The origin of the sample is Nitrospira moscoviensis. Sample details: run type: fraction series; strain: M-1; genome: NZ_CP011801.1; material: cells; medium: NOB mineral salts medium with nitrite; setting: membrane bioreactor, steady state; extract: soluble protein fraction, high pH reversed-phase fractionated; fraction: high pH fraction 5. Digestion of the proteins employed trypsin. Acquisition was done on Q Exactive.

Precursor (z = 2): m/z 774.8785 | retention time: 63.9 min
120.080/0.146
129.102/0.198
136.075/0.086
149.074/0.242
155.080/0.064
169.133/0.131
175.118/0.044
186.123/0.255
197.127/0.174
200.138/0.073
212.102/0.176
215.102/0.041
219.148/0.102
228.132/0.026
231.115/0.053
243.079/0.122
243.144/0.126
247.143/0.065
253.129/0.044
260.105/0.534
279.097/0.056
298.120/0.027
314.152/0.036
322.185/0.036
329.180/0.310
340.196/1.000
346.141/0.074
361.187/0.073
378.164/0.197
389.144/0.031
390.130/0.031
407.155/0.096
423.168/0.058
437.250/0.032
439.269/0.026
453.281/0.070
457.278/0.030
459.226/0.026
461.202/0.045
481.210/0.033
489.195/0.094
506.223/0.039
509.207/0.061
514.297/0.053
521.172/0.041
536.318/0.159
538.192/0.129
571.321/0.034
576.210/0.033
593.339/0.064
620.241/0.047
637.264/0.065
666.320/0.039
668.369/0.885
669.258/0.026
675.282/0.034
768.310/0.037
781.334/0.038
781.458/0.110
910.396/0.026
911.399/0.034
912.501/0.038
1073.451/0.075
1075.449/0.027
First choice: MQYDVMIPGGKPVGG (prob. 99%)
Theoretical neutral mass: 1547.7476 Da
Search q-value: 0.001
Taxon: Nitrospira moscoviensis
Specificity: one end was not made by the enzyme
Annotation:
120.080/0.146 unassigned
129.102/0.198 unassigned
136.075/0.086 imm. Y
149.074/0.242 unassigned
155.080/0.064 unassigned
169.133/0.131 unassigned
175.118/0.044 unassigned
186.123/0.255 unassigned
197.127/0.174 unassigned
200.138/0.073 unassigned
212.102/0.176 int. PGG
215.102/0.041 unassigned
219.148/0.102 unassigned
228.132/0.026 unassigned
231.115/0.053 unassigned
243.079/0.122 b2-NH3
243.144/0.126 int. GGK
247.143/0.065 unassigned
253.129/0.044 unassigned
260.105/0.534 b2
279.097/0.056 unassigned
298.120/0.027 unassigned
314.152/0.036 unassigned
322.185/0.036 unassigned
329.180/0.310 y4
340.196/1.000 int. PGGK
346.141/0.074 int. DVM
361.187/0.073 unassigned
378.164/0.197 int. YDV
389.144/0.031 unassigned
390.130/0.031 unassigned
407.155/0.096 int. QYD
423.168/0.058 b3
437.250/0.032 int. PGGKP
439.269/0.026 unassigned
453.281/0.070 unassigned
457.278/0.030 y5
459.226/0.026 int. DVMI
461.202/0.045 unassigned
481.210/0.033 unassigned
489.195/0.094 unassigned
506.223/0.039 int. QYDV
509.207/0.061 int. YDVM
514.297/0.053 y6
521.172/0.041 b4-NH3
536.318/0.159 int. PGGKPV
538.192/0.129 b4
571.321/0.034 y7
576.210/0.033 unassigned
593.339/0.064 unassigned
620.241/0.047 b5-NH3
637.264/0.065 b5
666.320/0.039 unassigned
668.369/0.885 y8
669.258/0.026 unassigned
675.282/0.034 unassigned
768.310/0.037 b6
781.334/0.038 unassigned
781.458/0.110 y9
910.396/0.026 unassigned
911.399/0.034 unassigned
912.501/0.038 y10
1073.451/0.075 unassigned
1075.449/0.027 b10-NH3